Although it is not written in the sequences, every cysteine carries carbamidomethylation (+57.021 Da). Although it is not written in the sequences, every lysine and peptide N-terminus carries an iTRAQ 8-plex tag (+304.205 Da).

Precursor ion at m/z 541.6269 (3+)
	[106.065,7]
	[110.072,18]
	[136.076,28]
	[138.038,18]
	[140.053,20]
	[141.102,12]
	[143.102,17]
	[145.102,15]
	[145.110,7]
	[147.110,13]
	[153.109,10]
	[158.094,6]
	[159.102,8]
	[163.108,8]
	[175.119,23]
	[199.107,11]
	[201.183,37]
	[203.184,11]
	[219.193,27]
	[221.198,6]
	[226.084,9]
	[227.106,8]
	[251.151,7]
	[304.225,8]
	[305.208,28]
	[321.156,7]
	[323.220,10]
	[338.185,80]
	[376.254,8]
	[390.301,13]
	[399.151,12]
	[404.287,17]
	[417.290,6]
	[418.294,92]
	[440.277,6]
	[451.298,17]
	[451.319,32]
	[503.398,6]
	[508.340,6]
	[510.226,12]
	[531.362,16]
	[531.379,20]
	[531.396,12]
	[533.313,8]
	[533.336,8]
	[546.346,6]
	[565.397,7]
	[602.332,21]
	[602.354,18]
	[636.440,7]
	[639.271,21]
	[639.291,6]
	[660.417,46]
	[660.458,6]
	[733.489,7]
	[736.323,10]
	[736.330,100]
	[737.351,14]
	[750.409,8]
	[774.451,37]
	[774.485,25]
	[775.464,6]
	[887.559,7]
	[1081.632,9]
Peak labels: 175.12 is y(1), 338.19 is y(2), 227.11 is y(3)(2+), 510.23 is y(4), 639.27 is y(5), 736.32 is y(6), 418.29 is b(1), 531.38 is b(2), 660.42 is b(3), 774.45 is b(4), 887.56 is b(5), 158.09 is y(1)-NH3, 321.16 is y(2)-NH3, 390.30 is a(1), 399.15 is int. PEGD, 136.08 is immonium Y
Proposed sequence: LIENLPEGDYR
Probability: 99%
Modified residues: only the fixed ones
Chemical formula: C65[13C]7H115N18[15N]O23
Theoretical neutral mass: 1621.8618 Da
Matched intensity: 38%
Bonds covered: 10 of 10
Measured neutral mass: 1621.859 Da

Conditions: The sample was sourced from Arachis hypogaea. Conditions of this sample: run type: fraction series; material: shell; extract: high-pH reversed-phase peptide fraction; itraq channels: mixed treatment conditions. Proteins were cut into peptides with trypsin. Note that the instrument was TripleTOF 5600.